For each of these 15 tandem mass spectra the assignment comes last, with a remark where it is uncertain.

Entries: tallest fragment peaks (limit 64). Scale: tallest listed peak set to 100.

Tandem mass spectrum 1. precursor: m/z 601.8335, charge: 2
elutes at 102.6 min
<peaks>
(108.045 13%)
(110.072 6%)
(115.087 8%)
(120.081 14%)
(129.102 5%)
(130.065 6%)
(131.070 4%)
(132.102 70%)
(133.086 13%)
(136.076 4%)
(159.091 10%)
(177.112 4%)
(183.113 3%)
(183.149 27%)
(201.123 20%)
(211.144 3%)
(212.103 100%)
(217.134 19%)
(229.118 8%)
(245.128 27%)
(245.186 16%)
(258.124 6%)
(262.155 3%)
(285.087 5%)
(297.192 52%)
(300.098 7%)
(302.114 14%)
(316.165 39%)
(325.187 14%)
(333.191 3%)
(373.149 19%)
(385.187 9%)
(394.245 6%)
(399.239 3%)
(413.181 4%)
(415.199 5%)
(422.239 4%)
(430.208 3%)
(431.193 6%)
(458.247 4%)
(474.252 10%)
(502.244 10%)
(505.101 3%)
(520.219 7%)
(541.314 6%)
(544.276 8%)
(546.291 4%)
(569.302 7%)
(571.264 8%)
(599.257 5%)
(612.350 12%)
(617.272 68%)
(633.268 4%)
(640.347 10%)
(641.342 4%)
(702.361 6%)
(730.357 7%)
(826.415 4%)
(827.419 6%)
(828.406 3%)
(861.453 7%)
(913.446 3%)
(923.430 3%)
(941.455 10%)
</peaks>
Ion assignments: nothing assigned
Plausible peptides: none found

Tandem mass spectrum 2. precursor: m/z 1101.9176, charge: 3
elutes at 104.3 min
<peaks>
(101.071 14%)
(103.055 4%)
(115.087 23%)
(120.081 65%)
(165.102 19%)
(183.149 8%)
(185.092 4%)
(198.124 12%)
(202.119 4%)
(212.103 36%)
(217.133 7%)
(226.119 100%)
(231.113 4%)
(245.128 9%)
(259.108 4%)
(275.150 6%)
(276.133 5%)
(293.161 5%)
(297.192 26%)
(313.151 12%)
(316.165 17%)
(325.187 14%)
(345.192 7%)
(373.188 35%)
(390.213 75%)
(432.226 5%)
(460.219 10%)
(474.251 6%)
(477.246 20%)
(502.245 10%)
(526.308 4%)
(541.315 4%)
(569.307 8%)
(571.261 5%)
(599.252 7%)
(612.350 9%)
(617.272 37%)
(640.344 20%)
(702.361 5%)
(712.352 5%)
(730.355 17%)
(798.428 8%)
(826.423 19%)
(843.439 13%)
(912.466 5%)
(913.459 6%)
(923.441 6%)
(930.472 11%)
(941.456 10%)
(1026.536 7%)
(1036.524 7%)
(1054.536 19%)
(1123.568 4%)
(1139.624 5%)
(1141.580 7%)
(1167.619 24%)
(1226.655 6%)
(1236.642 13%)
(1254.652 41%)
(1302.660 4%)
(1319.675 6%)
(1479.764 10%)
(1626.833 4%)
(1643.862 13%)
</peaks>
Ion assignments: nothing assigned
Plausible peptides: unknown

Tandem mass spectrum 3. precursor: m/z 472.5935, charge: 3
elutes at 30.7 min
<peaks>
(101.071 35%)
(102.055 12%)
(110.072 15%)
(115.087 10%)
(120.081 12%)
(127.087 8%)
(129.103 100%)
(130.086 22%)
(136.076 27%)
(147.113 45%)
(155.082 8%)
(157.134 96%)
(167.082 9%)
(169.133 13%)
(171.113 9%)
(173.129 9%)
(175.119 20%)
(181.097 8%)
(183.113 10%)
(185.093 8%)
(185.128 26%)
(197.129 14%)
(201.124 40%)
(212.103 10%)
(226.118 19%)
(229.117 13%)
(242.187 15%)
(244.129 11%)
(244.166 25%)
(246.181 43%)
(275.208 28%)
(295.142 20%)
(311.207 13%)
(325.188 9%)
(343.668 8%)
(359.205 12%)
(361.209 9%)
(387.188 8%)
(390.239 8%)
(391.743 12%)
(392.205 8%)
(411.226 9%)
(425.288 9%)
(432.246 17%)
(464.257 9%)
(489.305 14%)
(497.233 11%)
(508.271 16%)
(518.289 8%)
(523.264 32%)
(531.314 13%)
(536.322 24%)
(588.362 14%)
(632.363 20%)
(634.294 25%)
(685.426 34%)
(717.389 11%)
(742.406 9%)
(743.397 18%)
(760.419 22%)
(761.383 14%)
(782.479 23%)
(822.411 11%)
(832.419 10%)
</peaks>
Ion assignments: nothing assigned
Plausible peptides: none found

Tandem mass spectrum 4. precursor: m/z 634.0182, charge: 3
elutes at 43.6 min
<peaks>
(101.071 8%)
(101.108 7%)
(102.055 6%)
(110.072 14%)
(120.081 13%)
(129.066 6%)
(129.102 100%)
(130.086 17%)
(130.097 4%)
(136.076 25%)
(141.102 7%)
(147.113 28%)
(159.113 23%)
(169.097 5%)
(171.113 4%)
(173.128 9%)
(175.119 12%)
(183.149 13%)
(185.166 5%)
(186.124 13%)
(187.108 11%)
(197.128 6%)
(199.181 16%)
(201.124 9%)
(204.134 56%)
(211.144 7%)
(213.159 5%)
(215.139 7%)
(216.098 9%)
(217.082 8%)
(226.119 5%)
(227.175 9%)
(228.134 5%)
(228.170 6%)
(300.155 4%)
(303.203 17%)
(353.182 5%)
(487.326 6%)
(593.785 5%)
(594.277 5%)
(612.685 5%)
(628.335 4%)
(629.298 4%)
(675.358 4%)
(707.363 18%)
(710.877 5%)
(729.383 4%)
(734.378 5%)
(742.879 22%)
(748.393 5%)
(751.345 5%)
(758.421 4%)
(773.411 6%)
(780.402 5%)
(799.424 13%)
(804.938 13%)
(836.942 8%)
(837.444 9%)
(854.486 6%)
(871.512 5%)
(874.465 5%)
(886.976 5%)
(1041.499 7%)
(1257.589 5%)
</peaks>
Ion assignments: nothing assigned
Plausible peptides: not identified

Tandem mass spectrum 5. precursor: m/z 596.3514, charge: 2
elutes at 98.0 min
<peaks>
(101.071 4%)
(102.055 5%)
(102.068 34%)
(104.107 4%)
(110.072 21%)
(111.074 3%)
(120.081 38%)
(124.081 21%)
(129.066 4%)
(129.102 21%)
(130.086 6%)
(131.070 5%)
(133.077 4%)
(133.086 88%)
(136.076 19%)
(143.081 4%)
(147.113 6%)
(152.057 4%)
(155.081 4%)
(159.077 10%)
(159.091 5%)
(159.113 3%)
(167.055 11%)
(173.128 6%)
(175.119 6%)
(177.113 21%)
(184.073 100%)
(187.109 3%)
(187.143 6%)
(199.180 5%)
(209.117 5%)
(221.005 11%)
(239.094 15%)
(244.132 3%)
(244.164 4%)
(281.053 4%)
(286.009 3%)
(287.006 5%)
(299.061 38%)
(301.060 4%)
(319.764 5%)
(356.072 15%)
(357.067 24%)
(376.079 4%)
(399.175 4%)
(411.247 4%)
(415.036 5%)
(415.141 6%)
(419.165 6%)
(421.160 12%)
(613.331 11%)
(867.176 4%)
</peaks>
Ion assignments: nothing assigned
Plausible peptides: none found

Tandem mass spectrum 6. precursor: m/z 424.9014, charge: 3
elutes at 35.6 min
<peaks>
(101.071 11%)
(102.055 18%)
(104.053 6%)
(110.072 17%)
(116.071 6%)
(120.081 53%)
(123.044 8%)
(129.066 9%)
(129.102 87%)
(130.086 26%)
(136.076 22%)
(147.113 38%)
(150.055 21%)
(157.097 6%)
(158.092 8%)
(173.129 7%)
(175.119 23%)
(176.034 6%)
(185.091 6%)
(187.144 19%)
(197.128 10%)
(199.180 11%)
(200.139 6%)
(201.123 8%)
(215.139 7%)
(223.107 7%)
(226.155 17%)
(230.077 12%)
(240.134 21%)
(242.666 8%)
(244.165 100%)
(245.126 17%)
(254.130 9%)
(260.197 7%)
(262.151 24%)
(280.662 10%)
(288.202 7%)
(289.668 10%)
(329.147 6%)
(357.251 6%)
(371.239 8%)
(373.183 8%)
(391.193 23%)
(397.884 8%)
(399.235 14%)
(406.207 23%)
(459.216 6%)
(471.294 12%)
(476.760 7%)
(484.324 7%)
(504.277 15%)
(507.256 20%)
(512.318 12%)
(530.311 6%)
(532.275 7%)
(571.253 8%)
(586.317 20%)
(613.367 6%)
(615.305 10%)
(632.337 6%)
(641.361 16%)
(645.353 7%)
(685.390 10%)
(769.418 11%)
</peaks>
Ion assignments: y1 175.119, y2 262.151, y3 391.193, y4 504.277, y5 632.337, b3 399.235, b4 512.318, b5 641.361, b6 769.418, y1-NH3 158.092, y2-NH3 245.126, y3-H2O 373.183, y5-NH3 615.305, a3 371.239, a4 484.324, a5 613.367, imm. Q 101.071, imm. E 102.055
Plausible peptides:
#1 IREIEQIESR [0.99]
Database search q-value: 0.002 | Residues the ladder does not order: I1-E3

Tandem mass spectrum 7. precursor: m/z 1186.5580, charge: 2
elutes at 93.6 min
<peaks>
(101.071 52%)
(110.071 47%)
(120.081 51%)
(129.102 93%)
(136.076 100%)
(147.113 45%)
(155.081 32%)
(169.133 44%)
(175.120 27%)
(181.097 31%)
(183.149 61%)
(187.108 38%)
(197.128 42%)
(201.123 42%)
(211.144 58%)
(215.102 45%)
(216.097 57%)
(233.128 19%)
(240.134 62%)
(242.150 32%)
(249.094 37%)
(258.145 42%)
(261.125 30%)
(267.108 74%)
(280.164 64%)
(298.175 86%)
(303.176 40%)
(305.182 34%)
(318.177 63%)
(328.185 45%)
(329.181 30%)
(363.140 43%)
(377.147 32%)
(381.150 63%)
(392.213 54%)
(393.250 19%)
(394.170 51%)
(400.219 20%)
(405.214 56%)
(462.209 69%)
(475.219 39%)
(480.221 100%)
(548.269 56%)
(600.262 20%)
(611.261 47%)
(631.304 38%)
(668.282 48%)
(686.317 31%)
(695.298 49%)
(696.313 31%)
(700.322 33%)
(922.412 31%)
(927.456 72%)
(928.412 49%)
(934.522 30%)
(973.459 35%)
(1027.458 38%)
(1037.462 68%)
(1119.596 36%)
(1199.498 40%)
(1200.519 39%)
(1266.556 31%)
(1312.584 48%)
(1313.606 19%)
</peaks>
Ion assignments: nothing assigned
Plausible peptides: no reliable match

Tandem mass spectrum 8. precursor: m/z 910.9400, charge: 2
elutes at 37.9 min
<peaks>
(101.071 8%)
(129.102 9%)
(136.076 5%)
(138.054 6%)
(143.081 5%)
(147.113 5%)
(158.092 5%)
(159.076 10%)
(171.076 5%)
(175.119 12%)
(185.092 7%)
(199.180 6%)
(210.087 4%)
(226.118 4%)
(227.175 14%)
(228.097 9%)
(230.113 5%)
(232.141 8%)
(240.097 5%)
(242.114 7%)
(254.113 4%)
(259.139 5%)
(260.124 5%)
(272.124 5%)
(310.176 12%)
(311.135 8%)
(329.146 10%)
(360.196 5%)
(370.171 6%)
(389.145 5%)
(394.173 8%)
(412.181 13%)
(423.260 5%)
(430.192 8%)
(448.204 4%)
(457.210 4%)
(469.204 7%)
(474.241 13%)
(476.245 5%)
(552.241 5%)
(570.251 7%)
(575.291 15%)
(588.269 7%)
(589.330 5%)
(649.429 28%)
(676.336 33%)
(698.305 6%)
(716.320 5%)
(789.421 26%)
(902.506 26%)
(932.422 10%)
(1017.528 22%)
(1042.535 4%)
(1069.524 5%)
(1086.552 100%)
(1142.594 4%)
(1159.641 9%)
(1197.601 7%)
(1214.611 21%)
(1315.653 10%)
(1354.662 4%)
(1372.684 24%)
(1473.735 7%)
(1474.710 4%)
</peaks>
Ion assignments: nothing assigned
Plausible peptides: unknown

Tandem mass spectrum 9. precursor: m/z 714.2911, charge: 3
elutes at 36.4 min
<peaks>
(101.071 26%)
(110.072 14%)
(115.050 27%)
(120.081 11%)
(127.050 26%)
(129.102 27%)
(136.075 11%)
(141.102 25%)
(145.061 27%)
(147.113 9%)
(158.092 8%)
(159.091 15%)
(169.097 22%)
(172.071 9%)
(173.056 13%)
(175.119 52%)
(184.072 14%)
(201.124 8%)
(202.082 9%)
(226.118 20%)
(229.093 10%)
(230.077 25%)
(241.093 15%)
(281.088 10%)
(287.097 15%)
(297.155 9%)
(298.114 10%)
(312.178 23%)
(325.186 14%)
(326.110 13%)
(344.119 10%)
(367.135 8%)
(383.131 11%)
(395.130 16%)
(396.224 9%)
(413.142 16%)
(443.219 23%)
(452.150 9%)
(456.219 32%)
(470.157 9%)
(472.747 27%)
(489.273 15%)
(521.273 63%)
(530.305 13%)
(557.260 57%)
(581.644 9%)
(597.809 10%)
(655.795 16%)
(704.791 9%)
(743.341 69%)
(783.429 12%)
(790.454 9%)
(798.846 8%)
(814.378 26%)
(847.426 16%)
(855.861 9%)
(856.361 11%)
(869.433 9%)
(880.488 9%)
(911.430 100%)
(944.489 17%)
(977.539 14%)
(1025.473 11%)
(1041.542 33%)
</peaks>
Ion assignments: nothing assigned
Plausible peptides: none found

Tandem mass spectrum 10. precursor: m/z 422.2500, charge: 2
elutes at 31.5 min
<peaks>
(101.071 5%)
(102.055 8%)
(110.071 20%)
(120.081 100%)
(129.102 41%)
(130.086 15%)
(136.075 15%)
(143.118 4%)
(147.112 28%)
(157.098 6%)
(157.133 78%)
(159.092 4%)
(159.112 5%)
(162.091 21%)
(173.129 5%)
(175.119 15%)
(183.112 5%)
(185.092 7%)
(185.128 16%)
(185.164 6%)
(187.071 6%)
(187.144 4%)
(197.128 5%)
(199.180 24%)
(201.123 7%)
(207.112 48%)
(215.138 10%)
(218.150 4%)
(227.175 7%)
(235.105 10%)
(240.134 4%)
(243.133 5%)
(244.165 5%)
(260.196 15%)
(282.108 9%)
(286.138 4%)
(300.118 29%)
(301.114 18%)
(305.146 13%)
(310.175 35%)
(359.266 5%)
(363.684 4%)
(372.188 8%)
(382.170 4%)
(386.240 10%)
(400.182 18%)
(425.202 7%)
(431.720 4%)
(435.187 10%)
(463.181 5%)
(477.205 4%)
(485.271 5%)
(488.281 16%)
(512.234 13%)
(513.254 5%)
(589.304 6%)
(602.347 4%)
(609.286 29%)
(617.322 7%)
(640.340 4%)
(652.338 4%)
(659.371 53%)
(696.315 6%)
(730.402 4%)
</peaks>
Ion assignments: y1 147.112, y5 602.347, y6 659.371, y7 730.402, b2 185.128, y1-H2O 129.102, y1-NH3 130.086, a2 157.133, imm. E 102.055
Plausible peptides:
#1 LAGEIVNK [0.65]

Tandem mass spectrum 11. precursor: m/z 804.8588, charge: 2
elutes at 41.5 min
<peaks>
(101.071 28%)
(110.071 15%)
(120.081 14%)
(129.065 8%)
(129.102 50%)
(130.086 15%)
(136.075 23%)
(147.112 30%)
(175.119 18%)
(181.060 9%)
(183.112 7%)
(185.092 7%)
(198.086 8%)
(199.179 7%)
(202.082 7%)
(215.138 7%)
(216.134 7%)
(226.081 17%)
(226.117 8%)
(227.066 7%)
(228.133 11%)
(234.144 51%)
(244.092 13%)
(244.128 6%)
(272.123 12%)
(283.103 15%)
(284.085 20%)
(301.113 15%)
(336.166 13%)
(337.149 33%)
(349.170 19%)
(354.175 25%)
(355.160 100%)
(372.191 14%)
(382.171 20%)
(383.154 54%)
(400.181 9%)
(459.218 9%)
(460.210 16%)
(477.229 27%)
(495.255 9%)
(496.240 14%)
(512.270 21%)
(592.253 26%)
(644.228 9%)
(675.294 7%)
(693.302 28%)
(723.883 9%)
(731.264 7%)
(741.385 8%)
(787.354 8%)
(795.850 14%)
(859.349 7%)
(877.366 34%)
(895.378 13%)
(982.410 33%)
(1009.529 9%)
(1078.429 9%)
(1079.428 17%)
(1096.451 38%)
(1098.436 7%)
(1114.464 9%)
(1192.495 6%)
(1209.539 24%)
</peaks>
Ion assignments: nothing assigned
Plausible peptides: no reliable match

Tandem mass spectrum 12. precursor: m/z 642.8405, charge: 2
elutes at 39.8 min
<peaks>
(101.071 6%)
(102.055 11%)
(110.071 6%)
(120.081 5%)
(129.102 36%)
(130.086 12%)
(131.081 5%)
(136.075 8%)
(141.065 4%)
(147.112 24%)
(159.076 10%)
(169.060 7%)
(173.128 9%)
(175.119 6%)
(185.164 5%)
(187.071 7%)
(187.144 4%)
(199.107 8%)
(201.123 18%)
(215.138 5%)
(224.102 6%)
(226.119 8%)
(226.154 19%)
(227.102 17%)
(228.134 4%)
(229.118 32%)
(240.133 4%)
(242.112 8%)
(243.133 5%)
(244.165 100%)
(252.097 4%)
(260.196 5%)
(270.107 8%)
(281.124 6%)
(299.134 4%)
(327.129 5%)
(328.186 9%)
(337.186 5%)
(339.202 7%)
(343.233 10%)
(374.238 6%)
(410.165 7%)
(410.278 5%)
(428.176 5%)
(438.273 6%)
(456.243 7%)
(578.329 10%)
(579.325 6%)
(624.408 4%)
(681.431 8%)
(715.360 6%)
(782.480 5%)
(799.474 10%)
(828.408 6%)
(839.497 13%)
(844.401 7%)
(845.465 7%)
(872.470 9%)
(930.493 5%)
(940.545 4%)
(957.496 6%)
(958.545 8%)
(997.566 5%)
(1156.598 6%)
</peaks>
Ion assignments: y1 147.112, y2 244.165, y3 343.233, y6 624.408, y7 681.431, y8 782.480, y9 839.497, y10 940.545, y11 997.566, b2 187.071, y1-H2O 129.102, y1-NH3 130.086, y2-H2O 226.154, b2-H2O 169.060, b3-H2O 270.107, b4-H2O 327.129, b5-H2O 428.176, a1 102.055, a2 159.076, GPLA internal 339.202
Plausible peptides:
#1 EGTGTGTGPLAVPK [0.99]
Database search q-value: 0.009 | Residues the ladder does not order: E1-G2, P9-A11

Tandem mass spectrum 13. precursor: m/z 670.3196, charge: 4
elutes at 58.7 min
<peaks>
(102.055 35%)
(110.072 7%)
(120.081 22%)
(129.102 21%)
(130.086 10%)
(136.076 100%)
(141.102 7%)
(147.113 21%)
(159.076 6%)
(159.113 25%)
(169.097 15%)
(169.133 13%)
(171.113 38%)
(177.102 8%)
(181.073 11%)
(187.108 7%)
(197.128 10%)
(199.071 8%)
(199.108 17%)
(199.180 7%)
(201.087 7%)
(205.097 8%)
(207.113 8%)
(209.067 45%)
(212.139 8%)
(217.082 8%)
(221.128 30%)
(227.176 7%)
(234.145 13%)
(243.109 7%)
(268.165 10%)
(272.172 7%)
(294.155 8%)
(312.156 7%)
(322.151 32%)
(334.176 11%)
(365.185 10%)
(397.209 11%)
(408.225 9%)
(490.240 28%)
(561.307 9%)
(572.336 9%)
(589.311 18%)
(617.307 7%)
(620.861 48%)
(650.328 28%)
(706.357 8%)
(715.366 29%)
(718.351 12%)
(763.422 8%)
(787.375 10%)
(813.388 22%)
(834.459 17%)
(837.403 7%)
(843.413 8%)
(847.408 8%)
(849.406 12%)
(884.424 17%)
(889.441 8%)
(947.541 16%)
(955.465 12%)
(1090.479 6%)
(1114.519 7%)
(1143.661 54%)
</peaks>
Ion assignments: nothing assigned
Plausible peptides: unidentified

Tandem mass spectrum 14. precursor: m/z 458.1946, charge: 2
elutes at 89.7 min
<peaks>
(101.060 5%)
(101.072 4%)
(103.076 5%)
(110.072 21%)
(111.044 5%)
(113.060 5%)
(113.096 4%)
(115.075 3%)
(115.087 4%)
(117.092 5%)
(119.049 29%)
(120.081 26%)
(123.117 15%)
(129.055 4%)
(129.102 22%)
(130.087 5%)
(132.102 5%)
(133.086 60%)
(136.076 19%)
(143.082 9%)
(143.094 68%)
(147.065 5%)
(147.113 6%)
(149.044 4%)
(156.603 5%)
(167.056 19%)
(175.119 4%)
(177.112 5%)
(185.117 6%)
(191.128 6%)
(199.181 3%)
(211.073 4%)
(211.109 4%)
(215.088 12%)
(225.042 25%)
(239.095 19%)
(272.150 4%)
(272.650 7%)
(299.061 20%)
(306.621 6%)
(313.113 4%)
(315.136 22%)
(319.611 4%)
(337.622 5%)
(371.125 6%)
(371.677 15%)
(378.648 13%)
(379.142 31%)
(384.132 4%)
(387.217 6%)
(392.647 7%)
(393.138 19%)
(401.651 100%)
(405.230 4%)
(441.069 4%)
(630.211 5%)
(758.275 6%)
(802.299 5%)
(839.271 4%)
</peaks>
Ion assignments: nothing assigned
Plausible peptides: unknown

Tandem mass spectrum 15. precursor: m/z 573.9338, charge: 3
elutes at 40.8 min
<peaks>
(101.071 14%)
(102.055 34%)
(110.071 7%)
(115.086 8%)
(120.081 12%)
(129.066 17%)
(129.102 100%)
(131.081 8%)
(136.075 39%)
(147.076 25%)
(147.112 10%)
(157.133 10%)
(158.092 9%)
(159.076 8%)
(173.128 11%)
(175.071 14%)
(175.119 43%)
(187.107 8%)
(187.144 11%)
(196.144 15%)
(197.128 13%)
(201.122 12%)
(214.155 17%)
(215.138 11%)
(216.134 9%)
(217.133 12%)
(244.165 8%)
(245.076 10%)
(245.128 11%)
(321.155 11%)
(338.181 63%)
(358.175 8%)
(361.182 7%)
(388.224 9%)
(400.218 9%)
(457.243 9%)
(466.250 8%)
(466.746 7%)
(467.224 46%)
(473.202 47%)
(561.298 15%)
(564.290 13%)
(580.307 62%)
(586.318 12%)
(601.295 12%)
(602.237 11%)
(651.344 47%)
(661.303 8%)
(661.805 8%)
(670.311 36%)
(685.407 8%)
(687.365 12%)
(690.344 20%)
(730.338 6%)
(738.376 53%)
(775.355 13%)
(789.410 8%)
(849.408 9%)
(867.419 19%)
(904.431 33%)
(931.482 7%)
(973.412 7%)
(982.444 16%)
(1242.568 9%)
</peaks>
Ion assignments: nothing assigned
Plausible peptides: not identified

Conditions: The biological source of the sample is Drosophila melanogaster. Digestion of the proteins employed trypsin. Instrument: Q Exactive (fragmentation by HCD).